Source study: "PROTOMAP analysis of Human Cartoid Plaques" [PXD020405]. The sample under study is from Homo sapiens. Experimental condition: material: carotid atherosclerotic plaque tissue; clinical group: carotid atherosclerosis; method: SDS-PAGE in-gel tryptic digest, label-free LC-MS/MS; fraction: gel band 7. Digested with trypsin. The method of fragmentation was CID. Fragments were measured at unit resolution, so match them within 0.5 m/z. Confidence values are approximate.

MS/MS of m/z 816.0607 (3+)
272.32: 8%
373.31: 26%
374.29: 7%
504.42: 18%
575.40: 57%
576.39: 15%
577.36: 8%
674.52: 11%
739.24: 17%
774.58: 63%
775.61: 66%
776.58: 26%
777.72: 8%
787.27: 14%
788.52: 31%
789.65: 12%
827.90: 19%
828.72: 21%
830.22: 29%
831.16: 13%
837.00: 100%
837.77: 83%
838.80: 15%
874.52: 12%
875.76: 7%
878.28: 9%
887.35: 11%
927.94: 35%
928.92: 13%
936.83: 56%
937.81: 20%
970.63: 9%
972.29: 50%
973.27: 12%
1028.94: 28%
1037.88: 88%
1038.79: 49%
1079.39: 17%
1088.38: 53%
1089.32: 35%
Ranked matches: {"RQEC[+57.0215]SIPVC[+71.0371]GQDQVTVAMTPR": "fair"}
Explained peaks: y(2) 272.32, y(3) 373.31, y(3) isotope 374.29, y(4) 504.42, y(5) 575.40, y(5) isotope 576.39, y(6) 674.52, y(13) 2+ 739.24, b(6) 774.58, y(7) 775.61, y(7) isotope 776.58, b(13) 2+ 787.27, y(14) 2+ 788.52, y(8) 874.52, b(15)-H2O 2+ 878.28, b(15) 2+ 887.35, b(16) 2+ 936.83, b(8) 970.63, b(17) 2+ 972.29, b(18) 2+ 1037.88, b(19) 2+ 1088.38